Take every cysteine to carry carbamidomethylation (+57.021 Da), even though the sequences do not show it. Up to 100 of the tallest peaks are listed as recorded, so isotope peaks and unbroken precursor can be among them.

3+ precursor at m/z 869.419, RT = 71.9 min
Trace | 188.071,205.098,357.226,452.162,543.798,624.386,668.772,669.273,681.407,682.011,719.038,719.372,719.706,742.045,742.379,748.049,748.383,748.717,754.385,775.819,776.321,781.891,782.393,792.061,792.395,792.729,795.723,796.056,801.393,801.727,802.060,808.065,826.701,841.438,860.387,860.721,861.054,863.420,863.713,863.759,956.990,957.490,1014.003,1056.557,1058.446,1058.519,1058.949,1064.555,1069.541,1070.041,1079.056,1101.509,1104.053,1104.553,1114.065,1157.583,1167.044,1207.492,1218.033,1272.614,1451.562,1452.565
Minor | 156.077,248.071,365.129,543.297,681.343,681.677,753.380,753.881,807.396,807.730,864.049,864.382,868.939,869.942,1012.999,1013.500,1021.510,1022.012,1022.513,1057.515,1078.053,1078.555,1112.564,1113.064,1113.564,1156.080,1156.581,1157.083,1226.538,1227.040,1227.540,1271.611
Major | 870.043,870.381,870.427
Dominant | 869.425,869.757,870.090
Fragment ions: 205.10 [y1], 365.13 [y2], 452.16 [y3], 1101.51 [y10], 543.30 [b9 2+], 753.38 [b12 2+], 781.89 [b13 2+], 956.99 [b17 2+], 1021.51 [b18 2+], 1078.05 [b19 2+], 1013.00 [b18-NH3 2+], 1069.54 [b19-NH3 2+], 1112.56 [b20-H2O 2+], 863.42 [precursor-H2O 3+], 869.43 [precursor 3+], 543.80 [b9 2+ isotope], 753.88 [b12 2+ isotope], 754.39 [b12 2+ 2nd isotope], 782.39 [b13 2+ isotope], 863.76 [precursor-H2O 3+ isotope], 869.76 [precursor 3+ isotope], 870.09 [precursor 3+ 2nd isotope], 870.43 [precursor 3+ 3rd isotope], 957.49 [b17 2+ isotope], 1013.50 [b18-NH3 2+ isotope], 1014.00 [b18-NH3 2+ 2nd isotope], 1022.01 [b18 2+ isotope], 1022.51 [b18 2+ 2nd isotope], 1070.04 [b19-NH3 2+ isotope], 1078.56 [b19 2+ isotope], 1079.06 [b19 2+ 2nd isotope], 1113.06 [b20-H2O 2+ isotope], 1113.56 [b20-H2O 2+ 2nd isotope], 1114.07 [b20-H2O 2+ 3rd isotope]
Peptide call: SATRERRLDYQEGPPGVEISCW
Conf.: confident
Mods: only the fixed ones
Molecular formula: C111H172N34O37S
Intensity explained: 59%
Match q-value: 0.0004
Protein: Inter-alpha-trypsin inhibitor heavy chain H4 (ITIH4, Q14624)
Protein positions: 905-926
Taxon: Homo sapiens
Neutral mass: 2605.235 Da
Specificity: one end was not made by the enzyme
Stretches of unproven order: S1-D9, Y10-E12, P14-V17

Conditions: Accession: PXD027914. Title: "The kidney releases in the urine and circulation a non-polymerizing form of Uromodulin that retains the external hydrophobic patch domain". The sample analysed here came from Homo sapiens. Experimental condition: method: Orbitrap Fusion Lumos, chymotrypsin digest, EThcD. The digest was prepared with chymotrypsin. Fragmentation used: HCD.